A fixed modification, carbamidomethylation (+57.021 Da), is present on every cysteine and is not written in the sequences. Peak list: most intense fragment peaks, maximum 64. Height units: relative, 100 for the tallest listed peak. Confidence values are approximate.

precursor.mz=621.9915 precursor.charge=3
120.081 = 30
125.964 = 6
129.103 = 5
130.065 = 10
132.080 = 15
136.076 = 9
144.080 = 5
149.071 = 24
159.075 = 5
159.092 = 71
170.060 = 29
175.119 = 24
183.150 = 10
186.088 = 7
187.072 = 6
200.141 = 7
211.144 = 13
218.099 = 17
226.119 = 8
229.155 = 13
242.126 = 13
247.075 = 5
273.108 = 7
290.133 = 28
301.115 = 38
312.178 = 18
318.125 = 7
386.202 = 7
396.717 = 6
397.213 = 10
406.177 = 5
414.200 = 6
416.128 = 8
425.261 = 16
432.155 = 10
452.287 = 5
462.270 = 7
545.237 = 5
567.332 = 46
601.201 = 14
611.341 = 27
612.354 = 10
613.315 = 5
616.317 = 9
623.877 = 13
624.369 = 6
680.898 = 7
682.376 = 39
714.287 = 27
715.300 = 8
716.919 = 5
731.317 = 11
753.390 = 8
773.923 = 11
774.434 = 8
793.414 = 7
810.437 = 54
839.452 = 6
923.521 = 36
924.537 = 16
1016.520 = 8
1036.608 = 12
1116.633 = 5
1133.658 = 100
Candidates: {"WMDANLPLLQAWLHR": 0.99}
Molecular formula: C87H130N24O20S | Theoretical neutral mass: 1862.9614 Da | Matched intensity: 70% | Bonds covered: 13 of 14 | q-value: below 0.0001 | Precursor neutral mass: 1862.953 Da
Ion assignments:
120.081 = 30 [none]
125.964 = 6 [none]
129.103 = 5 [none]
130.065 = 10 [none]
132.080 = 15 [none]
136.076 = 9 [none]
144.080 = 5 [none]
149.071 = 24 [none]
159.075 = 5 [internal-DA-CO]
159.092 = 71 [imm W]
170.060 = 29 [none]
175.119 = 24 [y1]
183.150 = 10 [internal-LP-CO]
186.088 = 7 [internal-AN]
187.072 = 6 [internal-DA]
200.141 = 7 [none]
211.144 = 13 [internal-LP]
218.099 = 17 [none]
226.119 = 8 [none]
229.155 = 13 [none]
242.126 = 13 [none]
247.075 = 5 [internal-MD]
273.108 = 7 [none]
290.133 = 28 [a2]
301.115 = 38 [internal-DAN]
312.178 = 18 [y2]
318.125 = 7 [b2]
386.202 = 7 [none]
396.717 = 6 [none]
397.213 = 10 [y6-NH3 2+]
406.177 = 5 [none]
414.200 = 6 [internal-DANL]
416.128 = 8 [none]
425.261 = 16 [y3]
432.155 = 10 [internal-MDAN]
452.287 = 5 [internal-PLLQ]
462.270 = 7 [y7 2+]
545.237 = 5 [none]
567.332 = 46 [y9 2+]
601.201 = 14 [b5-NH3]
611.341 = 27 [y4]
612.354 = 10 [none]
613.315 = 5 [none]
616.317 = 9 [precursor-NH3 3+]
623.877 = 13 [y10 2+]
624.369 = 6 [none]
680.898 = 7 [y11 2+]
682.376 = 39 [y5]
714.287 = 27 [b6-NH3]
715.300 = 8 [none]
716.919 = 5 [none]
731.317 = 11 [b6]
753.390 = 8 [none]
773.923 = 11 [y13 2+]
774.434 = 8 [none]
793.414 = 7 [y6-NH3]
810.437 = 54 [y6]
839.452 = 6 [y14 2+]
923.521 = 36 [y7]
924.537 = 16 [none]
1016.520 = 8 [none]
1036.608 = 12 [y8]
1116.633 = 5 [y9-NH3]
1133.658 = 100 [y9]

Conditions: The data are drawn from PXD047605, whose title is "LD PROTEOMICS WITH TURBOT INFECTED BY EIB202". The biological material was derived from Scophthalmus maximus. Sample conditions: material: liver lipid droplets; time: 48 hours post-injection; treatment: PBS injection (control). Protease for the digest: trypsin. Data were collected with HCD fragmentation on Q Exactive HF.